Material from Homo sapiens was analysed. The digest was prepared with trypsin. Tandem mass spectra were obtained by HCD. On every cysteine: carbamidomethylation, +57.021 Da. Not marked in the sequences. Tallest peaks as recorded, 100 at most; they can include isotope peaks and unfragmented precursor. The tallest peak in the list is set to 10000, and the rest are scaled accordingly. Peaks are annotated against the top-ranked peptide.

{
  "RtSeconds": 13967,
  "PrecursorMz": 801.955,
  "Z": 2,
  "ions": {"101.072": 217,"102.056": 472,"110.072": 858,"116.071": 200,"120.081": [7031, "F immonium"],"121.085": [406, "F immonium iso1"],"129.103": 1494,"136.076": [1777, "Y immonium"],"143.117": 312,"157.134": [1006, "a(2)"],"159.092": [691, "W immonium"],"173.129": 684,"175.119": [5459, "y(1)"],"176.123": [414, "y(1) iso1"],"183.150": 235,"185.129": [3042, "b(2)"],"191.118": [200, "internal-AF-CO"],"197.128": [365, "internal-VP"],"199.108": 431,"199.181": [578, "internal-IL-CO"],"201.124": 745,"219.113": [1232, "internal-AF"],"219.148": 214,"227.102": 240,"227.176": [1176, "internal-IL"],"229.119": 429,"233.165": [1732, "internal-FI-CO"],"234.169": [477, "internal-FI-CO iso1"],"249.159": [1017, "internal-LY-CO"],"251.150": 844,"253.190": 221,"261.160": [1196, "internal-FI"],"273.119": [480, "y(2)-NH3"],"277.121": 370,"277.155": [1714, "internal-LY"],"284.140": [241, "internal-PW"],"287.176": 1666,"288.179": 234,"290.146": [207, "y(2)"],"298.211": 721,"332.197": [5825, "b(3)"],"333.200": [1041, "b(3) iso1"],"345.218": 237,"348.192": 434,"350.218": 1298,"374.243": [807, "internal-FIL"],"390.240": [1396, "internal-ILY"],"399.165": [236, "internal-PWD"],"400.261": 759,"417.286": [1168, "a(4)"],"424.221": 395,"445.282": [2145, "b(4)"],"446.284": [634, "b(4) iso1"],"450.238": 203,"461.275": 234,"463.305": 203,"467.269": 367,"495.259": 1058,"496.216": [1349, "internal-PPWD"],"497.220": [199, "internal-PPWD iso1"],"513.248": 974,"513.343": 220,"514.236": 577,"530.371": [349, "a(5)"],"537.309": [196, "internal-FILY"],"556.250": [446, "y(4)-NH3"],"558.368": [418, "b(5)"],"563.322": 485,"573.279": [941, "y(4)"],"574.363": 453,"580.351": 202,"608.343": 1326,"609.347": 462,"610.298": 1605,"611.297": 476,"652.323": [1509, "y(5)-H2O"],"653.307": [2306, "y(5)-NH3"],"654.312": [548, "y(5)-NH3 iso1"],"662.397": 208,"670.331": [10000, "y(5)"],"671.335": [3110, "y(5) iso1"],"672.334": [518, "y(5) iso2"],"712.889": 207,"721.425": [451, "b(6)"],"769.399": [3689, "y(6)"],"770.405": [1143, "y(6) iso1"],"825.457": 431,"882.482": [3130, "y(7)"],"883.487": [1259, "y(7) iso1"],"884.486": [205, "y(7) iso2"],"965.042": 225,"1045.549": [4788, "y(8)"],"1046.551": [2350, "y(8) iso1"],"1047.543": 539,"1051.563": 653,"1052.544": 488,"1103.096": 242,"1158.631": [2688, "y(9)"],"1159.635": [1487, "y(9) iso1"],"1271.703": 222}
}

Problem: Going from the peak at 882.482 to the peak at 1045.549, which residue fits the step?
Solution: The separation is 163.067, consistent with tyrosine (Y) at residue mass 163.063.

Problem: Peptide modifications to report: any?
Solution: Negative.

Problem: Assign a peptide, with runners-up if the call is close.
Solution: IAFILYLVPPWDR, probability 99%

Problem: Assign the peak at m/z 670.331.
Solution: The signal at m/z 670.331 is annotated y(5): the last 5 residues (PPWDR), charge 1+.

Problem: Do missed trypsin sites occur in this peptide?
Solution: Missed sites: 0.